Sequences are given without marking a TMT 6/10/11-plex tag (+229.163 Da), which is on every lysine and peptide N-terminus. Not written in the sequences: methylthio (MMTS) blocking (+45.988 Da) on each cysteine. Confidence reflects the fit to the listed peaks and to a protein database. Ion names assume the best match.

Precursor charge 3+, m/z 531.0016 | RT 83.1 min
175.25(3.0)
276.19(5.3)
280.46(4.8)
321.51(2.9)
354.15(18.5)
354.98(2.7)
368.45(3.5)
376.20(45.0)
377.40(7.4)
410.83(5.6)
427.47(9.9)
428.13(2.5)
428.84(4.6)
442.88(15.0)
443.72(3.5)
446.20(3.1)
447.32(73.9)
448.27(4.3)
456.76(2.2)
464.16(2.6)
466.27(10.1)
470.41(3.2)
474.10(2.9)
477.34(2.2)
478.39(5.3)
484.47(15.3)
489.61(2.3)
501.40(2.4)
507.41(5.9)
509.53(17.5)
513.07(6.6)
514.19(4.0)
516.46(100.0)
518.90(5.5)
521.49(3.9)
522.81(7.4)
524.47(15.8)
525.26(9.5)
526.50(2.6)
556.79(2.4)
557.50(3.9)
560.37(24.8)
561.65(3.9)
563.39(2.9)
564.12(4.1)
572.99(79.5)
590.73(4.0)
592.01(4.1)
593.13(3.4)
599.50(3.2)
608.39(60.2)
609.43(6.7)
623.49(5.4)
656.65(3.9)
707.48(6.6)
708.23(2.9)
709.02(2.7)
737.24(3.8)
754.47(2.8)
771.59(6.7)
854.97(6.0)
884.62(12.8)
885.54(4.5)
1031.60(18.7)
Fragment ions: y1 +K (376.20) | y2 +A (447.32) | y3 +I (560.37) | y4 +M[+15.9949] (707.48) | y4++ (354.15) | y5++ +L (410.83) | b5 (771.59) | b6 +L (884.62) | b6++ (442.88) | b7 +M[+15.9949] (1031.60) | b7++ (516.46) | b8++ +I (572.99) | b9++ +A (608.39) | y2 13C (448.27) | b6 13C (885.54)
Hits:
1. VTLLDLM[+15.9949]IAK, probability 99%
Elemental formula: C67[13C]8H133N13[15N]2O19S | Error: -0.1 ppm | Explained intensity: 66% | Bonds covered: 5 of 9 | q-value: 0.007 | From protein: Ataxin-10 (ATXN10, Q9UBB4) | Protein's organism: Homo sapiens | Measured neutral mass: 1589.983 Da | Stretches of unproven order: V1-D5

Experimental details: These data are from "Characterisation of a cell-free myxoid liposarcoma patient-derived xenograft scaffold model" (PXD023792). The sample originates from Homo sapiens. The study builds a cell-free 3D model of myxoid liposarcoma by decellularising patient-derived xenograft tumours grown in nude mice. Mass spectrometry characterised the protein composition of the scaffolds (four replicates), which were then repopulated with sarcoma cells with or without FUS::DDIT3 expression and studied by RNA sequencing. The sample: material: decellularised tumour scaffold; clinical group: myxoid liposarcoma. Protein cleavage by trypsin. Measured on Orbitrap Fusion (CID). Fragment m/z values are accurate only to about 0.5.